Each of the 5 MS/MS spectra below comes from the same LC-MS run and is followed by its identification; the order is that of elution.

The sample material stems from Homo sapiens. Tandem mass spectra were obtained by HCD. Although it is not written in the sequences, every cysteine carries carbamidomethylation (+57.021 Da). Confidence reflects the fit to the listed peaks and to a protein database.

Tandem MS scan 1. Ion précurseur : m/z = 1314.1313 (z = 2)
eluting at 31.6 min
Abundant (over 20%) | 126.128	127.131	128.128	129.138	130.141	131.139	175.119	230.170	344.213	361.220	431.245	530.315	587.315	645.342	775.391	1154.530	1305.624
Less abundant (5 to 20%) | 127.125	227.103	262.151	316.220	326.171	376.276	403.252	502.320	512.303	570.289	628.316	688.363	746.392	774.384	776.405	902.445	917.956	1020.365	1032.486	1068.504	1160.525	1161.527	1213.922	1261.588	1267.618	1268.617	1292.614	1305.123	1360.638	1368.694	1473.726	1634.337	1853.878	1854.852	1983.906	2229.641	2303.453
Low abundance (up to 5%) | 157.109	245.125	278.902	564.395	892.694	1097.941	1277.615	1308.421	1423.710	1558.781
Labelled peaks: y1-H2O+ 157.109 | y1+ 175.119 | y2-NH3+ 245.125 | y2+ 262.151 | internal PEV 326.171 | y3+ 361.220 | y5-NH3+ 570.289 | y5+ 587.315 | y6+ 688.363 | y7+ 775.391 | y10+ 1154.530 | y11+ 1267.618 | y11+ isotope 1268.617 | prec-H2O++ 1305.123 | y16+ 1853.878
Ranked matches:
- TKNSVDEQEETVISYESTPEVSR (prob. 90%)

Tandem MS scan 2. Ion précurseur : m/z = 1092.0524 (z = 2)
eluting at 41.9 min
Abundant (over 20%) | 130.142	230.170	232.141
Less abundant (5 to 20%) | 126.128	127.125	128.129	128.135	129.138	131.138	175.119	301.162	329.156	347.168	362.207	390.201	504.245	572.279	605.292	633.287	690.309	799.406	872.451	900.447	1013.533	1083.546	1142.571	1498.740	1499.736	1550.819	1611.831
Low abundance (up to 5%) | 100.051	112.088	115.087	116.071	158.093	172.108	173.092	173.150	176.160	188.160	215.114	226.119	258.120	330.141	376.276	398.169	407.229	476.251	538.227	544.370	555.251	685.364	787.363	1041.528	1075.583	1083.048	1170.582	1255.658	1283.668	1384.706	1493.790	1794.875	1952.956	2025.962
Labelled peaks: immonium R-NH3 112.088 | y1-NH3+ 158.093 | y1+ 175.119 | y2-NH3+ 215.114 | internal PQ 226.119 | y2+ 232.141 | y3-H2O+ 329.156 | y3-NH3+ 330.141 | y3+ 347.168 | internal NEGP 398.169 | y5-NH3+ 555.251 | y5+ 572.279 | y6+ 685.364 | y7+ 799.406 | y9+ 1041.528 | prec-H2O++ 1083.048 | prec-NH3++ 1083.546 | b10+ 1142.571 | y10+ 1170.582 | b11+ 1255.658 | y11+ 1283.668 | y13+ 1493.790 | b13+ 1498.740 | b13+ isotope 1499.736 | y14+ 1550.819 | b14+ 1611.831
Ranked matches:
- TKCNEGPILELENLPQN(deam)GR (prob. 90%)

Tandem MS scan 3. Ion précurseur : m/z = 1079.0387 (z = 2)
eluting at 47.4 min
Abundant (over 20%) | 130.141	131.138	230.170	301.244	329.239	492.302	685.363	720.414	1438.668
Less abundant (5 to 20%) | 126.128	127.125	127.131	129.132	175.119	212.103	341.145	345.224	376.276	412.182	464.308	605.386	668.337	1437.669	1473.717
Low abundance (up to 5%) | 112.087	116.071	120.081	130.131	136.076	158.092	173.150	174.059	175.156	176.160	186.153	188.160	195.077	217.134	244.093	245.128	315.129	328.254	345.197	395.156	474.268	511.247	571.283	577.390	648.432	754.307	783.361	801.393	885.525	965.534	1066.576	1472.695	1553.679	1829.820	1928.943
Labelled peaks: immonium R-NH3 112.087 | immonium F 120.081 | immonium Y 136.076 | y1-NH3+ 158.092 | y1+ 175.119 | internal NEA 315.129 | internal PNE 341.145 | y3+ 345.224 | internal PNEA 412.182 | y4+ 474.268 | y5-NH3+ 571.283 | y6-NH3+ 668.337 | y6+ 685.363 | y7-NH3+ 783.361 | y12+ 1437.669 | b12+ 1472.695
Ranked matches:
- TKVYIDPFTYEDPNEAVR (prob. 90%)

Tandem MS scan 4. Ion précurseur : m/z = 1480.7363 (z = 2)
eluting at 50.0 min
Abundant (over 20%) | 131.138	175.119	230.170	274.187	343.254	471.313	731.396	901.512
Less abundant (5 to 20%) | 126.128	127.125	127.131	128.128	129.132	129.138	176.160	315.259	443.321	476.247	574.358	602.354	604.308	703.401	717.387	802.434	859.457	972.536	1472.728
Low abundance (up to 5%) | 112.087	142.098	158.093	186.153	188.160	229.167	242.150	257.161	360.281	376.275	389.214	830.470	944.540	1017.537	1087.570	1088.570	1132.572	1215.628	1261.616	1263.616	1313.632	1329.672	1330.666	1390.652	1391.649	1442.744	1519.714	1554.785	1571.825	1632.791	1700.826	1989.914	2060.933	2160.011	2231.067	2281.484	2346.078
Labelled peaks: immonium R-NH3 112.087 | y1-NH3+ 158.093 | y1+ 175.119 | internal AGL 242.150 | y2-NH3+ 257.161 | y2+ 274.187 | y3+ 389.214 | y4+ 476.247 | y5+ 604.308 | y6+ 717.387 | y7+ 830.470 | y8+ 901.512 | b9+ 972.536 | y10+ 1087.570 | y11+ 1215.628 | b11+ 1261.616 | y12+ 1329.672 | b12+ 1390.652 | b12+ isotope 1391.649 | y13+ 1442.744
Ranked matches:
- TKLQMEAGLCEEQLNQADALLQSDVR (prob. 90%)

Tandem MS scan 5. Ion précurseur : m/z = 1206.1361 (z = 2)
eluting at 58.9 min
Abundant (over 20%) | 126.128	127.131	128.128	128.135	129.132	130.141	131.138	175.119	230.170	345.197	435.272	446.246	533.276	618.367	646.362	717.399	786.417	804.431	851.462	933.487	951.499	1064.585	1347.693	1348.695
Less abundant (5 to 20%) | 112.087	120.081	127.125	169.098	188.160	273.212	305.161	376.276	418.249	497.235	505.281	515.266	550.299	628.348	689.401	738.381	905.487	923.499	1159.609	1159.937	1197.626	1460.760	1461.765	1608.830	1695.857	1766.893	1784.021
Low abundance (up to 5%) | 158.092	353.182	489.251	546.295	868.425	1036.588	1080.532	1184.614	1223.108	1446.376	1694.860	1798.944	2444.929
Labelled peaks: immonium R-NH3 112.087 | immonium F 120.081 | y1-NH3+ 158.092 | y1+ 175.119 | y2-NH3+ 305.161 | y3-NH3+ 418.249 | y3+ 435.272 | internal PAVND 497.235 | y4-NH3+ 533.276 | y4+ 550.299 | y6+ 738.381 | y14++ 804.431 | y7+ 851.462 | y9+ 1080.532 | y12+ 1347.693
Ranked matches:
- TKDTSLASFIPAVNDLTSDLFR (prob. 90%)